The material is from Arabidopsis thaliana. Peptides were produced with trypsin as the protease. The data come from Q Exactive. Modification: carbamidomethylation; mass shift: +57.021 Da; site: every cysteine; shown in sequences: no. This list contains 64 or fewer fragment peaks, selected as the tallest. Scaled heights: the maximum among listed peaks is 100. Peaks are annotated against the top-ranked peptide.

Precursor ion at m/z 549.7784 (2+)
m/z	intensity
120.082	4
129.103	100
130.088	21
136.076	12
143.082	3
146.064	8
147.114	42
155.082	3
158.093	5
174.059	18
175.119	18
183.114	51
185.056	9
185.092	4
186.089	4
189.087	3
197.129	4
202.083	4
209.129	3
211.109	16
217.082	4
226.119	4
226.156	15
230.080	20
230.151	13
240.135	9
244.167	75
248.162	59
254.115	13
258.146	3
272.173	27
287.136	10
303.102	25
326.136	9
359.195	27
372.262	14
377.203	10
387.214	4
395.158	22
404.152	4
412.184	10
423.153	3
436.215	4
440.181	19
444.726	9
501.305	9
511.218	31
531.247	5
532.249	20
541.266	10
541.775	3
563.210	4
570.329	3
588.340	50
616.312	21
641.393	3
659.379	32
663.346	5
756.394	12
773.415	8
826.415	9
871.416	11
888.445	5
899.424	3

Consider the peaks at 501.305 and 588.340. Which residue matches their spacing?
The spacing comes out at 87.035. That corresponds to serine (S), residue mass 87.032.

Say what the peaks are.
129.103 -> y1-H2O, 244.167 -> y2, 183.114 -> a2, 588.340 -> y5, 147.114 -> y1, 659.379 -> y6, 511.218 -> b5, 130.088 -> y1-NH3, 230.080 -> int DN, 440.181 -> b4, 211.109 -> b2, 226.156 -> y2-H2O, 372.262 -> y3, 230.151 -> int EK-CO, 756.394 -> y7-NH3, 871.416 -> y8-NH3, 541.266 -> parent-NH3++, 412.184 -> a4, 240.135 -> int EK-H2O, 326.136 -> b3, 501.305 -> y4, 444.726 -> y8++, 773.415 -> y7, 158.093 -> int NA-CO, 888.445 -> y8, 202.083 -> int DN-CO, 387.214 -> y7++, 217.082 -> int SE, 186.089 -> int NA, 436.215 -> y8-NH3++, 423.153 -> b4-NH3, 258.146 -> int EK, 189.087 -> int SE-CO, 570.329 -> y5-H2O

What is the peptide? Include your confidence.
(pyro)-QVDNASEKPK
How sure: 99%

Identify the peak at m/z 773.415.
m/z 773.415 is labelled y7, which refers to the last 7 residues (NASEKPK), charge 1+.

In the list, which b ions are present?
b2, b3, b4 and b5.

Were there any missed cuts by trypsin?
No site was missed.